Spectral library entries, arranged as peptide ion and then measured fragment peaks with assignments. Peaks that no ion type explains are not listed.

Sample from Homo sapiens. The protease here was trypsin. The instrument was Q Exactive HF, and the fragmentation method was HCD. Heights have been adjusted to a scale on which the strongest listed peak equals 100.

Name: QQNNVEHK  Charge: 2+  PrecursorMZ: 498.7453
1) (72.081, 11) (imm. V)
2) (84.045, 37) (imm. E-H2O)
3) (84.081, 43) (imm. K-NH3)
4) (87.056, 8) (imm. N)
5) (101.071, 21) (a1)
6) (101.107, 7) (imm. K)
7) (110.072, 55) (imm. H)
8) (129.102, 48) (y1-H2O)
9) (130.086, 20) (y1-NH3)
10) (147.113, 44) (y1)
11) (229.094, 7) (internal NN)
12) (239.114, 26) (b2-H2O)
13) (240.098, 38) (b2-NH3)
14) (257.125, 10) (b2)
15) (266.161, 24) (y2-H2O)
16) (267.109, 13) (internal EH)
17) (284.172, 53) (y2)
18) (354.139, 10) (b3-NH3)
19) (395.207, 20) (y3-H2O)
20) (413.215, 24) (y3)
21) (416.689, 11) (b7-H2O²⁺)
22) (417.181, 8) (b7-NH3²⁺)
23) (425.694, 14) (b7²⁺)
24) (468.181, 13) (b4-NH3)
25) (489.741, 99) (prec-H2O²⁺)
26) (490.238, 100) (prec-NH3²⁺)
27) (512.283, 23) (y4)
28) (566.272, 11) (b5-H2O)
29) (567.254, 15) (b5-NH3)
30) (626.325, 16) (y5)
31) (695.313, 35) (b6-H2O)
32) (723.345, 12) (y6-NH3)
33) (740.368, 34) (y6)
34) (832.373, 7) (b7-H2O)
35) (850.384, 7) (b7)
Match confidence: 99%

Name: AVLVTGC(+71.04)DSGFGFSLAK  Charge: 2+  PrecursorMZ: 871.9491
1) (120.081, 80) (imm. F)
2) (129.102, 63) (y1-H2O)
3) (130.086, 18) (y1-NH3)
4) (143.118, 41) (a2)
5) (147.113, 30) (y1)
6) (171.113, 69) (b2)
7) (201.124, 24) (y2-NH3)
8) (218.151, 13) (y2)
9) (284.197, 100) (b3)
10) (418.265, 16) (y4)
11) (622.360, 22) (y6)
12) (826.444, 18) (y8)
13) (913.487, 29) (y9)
14) (1028.508, 27) (y10)
15) (1202.552, 19) (y11)
16) (1259.579, 57) (y12)
17) (1360.625, 83) (y13)
18) (1459.686, 19) (y14)
Match confidence: 90%

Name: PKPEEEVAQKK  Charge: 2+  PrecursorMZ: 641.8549
1) (101.071, 1) (imm. Q)
2) (129.102, 100) (y1-H2O)
3) (130.087, 2) (y1-NH3)
4) (147.113, 6) (y1)
5) (199.108, 2) (internal PE-CO)
6) (200.103, 1) (internal AQ)
7) (226.155, 45) (b2)
8) (227.103, 4) (internal PE)
9) (275.209, 4) (y2)
10) (356.145, 3) (internal PEE)
11) (385.257, 1) (y3-H2O)
12) (386.240, 1) (y3-NH3)
13) (403.266, 3) (y3)
14) (474.305, 6) (y4)
15) (485.188, 4) (internal PEEE)
16) (520.277, 1) (y9-H2O²⁺)
17) (529.281, 42) (y9²⁺)
18) (573.372, 3) (y5)
19) (584.819, 2) (y10-NH3²⁺)
20) (593.327, 11) (y10²⁺)
21) (632.850, 1) (prec-H2O²⁺)
22) (655.293, 3) (internal PEEEVA)
23) (702.415, 3) (y6)
24) (710.338, 1) (b6)
25) (809.408, 2) (b7)
26) (831.458, 8) (y7)
27) (880.437, 2) (b8)
28) (960.500, 5) (y8)
29) (1008.499, 3) (b9)
30) (1039.546, 3) (y9-H2O)
31) (1040.533, 3) (y9-NH3)
32) (1057.553, 86) (y9)
33) (1136.588, 1) (b10)
Match confidence: 99%

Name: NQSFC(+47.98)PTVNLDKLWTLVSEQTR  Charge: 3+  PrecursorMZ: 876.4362
1) (200.139, 5) (internal NL-CO)
2) (226.083, 18) (b2-NH3)
3) (228.134, 9) (internal NL)
4) (243.109, 40) (b2)
5) (276.167, 5) (y2)
6) (312.130, 21) (b3-H2O)
7) (330.141, 12) (b3)
8) (343.162, 6) (internal NLD)
9) (357.214, 5) (internal LDK)
10) (404.225, 11) (y3)
11) (412.219, 5) (internal PTVN)
12) (459.199, 38) (b4-H2O)
13) (471.256, 11) (internal NLDK)
14) (477.210, 24) (b4)
15) (525.305, 6) (internal PTVNL)
16) (533.268, 14) (y4)
17) (620.300, 67) (y5)
18) (628.203, 10) (b5)
19) (640.330, 7) (internal PTVNLD)
20) (680.884, 7) (y11²⁺)
21) (719.368, 63) (y6)
22) (738.397, 6) (y12²⁺)
23) (808.290, 18) (b7-H2O)
24) (832.452, 52) (y7)
25) (842.954, 8) (y14-H2O²⁺)
26) (843.453, 14) (y14-NH3²⁺)
27) (851.959, 62) (y14²⁺)
28) (901.495, 9) (y15²⁺)
29) (907.359, 16) (b8-H2O)
30) (933.499, 100) (y8)
31) (943.010, 4) (y16-H2O²⁺)
32) (952.016, 5) (y16²⁺)
33) (991.543, 12) (y17-H2O²⁺)
34) (1000.544, 70) (y17²⁺)
35) (1101.575, 7) (y9-H2O)
36) (1119.580, 92) (y9)
37) (1232.665, 36) (y10)
38) (1360.767, 12) (y11)
39) (1475.787, 12) (y12)
40) (1702.918, 13) (y14)
Match confidence: 90%